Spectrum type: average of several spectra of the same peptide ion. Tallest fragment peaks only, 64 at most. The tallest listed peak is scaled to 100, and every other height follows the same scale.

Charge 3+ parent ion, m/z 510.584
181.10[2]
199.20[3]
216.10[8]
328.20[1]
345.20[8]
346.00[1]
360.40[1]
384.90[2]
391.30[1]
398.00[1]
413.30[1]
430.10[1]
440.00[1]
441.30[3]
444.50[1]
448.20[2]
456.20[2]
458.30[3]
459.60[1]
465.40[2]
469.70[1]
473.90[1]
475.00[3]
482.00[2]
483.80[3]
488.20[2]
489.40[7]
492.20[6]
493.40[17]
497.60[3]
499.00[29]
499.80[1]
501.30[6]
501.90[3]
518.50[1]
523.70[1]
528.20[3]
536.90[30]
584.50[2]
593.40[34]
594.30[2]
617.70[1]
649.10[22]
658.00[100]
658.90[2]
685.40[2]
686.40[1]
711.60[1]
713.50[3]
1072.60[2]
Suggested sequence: SQEISGC[+57.0215]GTLHVNK, 99%
PTMs: carbamidomethylation on C7
Formula: C62H104N20O23S
Monoisotopic mass: 1528.7304 Da
Protein: Ubiquitin carboxyl-terminal hydrolase 5 (ubp5, Q09879)
Position in protein: 708-721
Order not shown by the fragments: S1-Q2, G6-K14
Assigned peaks:
199.20  b2-NH3
216.10  b2
345.20  b3
441.30  b4-NH3
458.30  b4
493.40  y9++
536.90  y10++
593.40  y11++
649.10  y12-H2O++
658.00  y12++

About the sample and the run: Sampled organism(s): Schizosaccharomyces pombe. Tandem mass spectra were obtained by CID. Fragments were measured at unit resolution, so match them within 0.5 m/z.